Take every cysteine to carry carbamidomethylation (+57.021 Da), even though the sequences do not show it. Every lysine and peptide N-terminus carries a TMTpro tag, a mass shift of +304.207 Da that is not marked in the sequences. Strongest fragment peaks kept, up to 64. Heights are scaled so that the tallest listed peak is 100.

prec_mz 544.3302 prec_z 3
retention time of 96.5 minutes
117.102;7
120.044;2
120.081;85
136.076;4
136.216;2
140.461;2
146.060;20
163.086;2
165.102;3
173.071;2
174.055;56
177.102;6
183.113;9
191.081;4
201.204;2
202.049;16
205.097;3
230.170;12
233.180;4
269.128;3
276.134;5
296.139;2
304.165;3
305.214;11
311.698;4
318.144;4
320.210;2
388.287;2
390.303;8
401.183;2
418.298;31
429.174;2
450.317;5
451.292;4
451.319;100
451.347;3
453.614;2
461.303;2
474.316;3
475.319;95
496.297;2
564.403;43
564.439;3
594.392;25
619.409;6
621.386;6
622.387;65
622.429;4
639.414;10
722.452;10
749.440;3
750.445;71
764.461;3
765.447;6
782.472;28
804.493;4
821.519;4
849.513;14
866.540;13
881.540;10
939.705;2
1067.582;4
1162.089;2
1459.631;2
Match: LGFQVW[Dioxidation]LK (probable)
Modifications: dioxidation on W6
Precursor error: -3.2 ppm
Share of listed intensity explained: 72%
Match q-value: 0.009
From protein: Transgelin (TAGLN, Q01995)
Position in protein: 50-57
Species: Homo sapiens
Measured neutral mass: 1629.969 Da
Residues the ladder does not order: none
Peak assignments:
451.319	y1
564.403	y2
782.472	y3
881.540	y4
418.298	b1
475.319	b2
622.387	b3
750.445	b4
849.513	b5
1067.582	b6
764.461	y3-H2O
765.447	y3-NH3
390.303	a1
594.392	a3
722.452	a4
821.519	a5
177.102	int(GF-CO)
205.097	int(GF)
276.134	int(FQ)
318.144	int(VW[Dioxidation])
120.081	F immonium
305.214	intact tag

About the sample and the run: Species of origin: Homo sapiens. Protein digestion was performed with trypsin. The measurements used Orbitrap Exploris 480 as the mass spectrometer and HCD for fragmentation.